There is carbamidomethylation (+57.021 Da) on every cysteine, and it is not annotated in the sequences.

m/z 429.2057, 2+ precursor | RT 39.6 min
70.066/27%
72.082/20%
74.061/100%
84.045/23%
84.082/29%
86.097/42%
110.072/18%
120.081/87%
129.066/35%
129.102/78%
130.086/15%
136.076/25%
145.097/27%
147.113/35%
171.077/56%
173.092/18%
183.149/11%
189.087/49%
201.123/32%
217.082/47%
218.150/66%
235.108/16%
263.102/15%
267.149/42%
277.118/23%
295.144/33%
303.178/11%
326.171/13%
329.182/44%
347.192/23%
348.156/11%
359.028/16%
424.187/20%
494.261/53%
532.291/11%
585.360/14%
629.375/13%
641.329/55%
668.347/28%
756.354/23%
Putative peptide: TDFFEAK 99%
Modifications: none; Chemical formula: C40H56N8O13; Share of listed intensity explained: 71%; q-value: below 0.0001; Precursor neutral mass: 856.397 Da; Order not fixed by the main ion series: none
Annotation: a1 = 74.061, imm. F = 120.081, y1-18 = 129.102, y2 = 218.150, y5 = 641.329, y4 = 494.261, a2 = 189.087, b2 = 217.082, y3-18 = 329.182, internal-FF-28 = 267.149, y1 = 147.113, internal-FF = 295.144, y2-17 = 201.123, imm. K-17 = 84.082, imm. E-18 = 84.045, y3 = 347.192, y6 = 756.354, internal-FE = 277.118, internal-FFE = 424.187, internal-DF-28 = 235.108, internal-DF = 263.102, y1-17 = 130.086, internal-FEA = 348.156

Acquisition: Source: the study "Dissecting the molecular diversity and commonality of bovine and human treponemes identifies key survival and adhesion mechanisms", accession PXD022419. The protease here was trypsin. These spectra were measured on Q Exactive.